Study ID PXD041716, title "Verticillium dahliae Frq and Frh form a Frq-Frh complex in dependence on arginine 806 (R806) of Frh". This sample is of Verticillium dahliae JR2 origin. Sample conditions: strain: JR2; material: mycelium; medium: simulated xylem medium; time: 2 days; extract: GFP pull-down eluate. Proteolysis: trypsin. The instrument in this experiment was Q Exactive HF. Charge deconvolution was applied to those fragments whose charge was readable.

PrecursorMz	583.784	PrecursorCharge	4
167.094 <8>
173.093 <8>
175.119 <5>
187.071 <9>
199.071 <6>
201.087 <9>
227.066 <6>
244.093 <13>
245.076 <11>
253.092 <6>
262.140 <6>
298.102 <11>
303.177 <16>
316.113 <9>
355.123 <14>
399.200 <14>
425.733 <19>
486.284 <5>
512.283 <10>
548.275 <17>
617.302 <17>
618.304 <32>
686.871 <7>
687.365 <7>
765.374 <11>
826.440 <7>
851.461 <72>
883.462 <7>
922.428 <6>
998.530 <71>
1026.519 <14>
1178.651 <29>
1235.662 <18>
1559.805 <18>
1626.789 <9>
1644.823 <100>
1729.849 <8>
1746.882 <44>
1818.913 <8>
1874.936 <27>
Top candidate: AAEDAGATSADH[Carbamidomethyl]PGVVSNILHDK
Confidence: very weak, 30%
Precursor neutral mass: 2331.107 Da
What each peak is: int. DAG = 244.093, y2 = 262.140, int. AED-H2O = 298.102, int. AED = 316.113, y3 = 399.200, y4 = 512.283, y12 2+ = 686.871, y7 = 826.440, y11 = 1178.651, y16-NH3 = 1729.849, y16 = 1746.882, y18 = 1874.936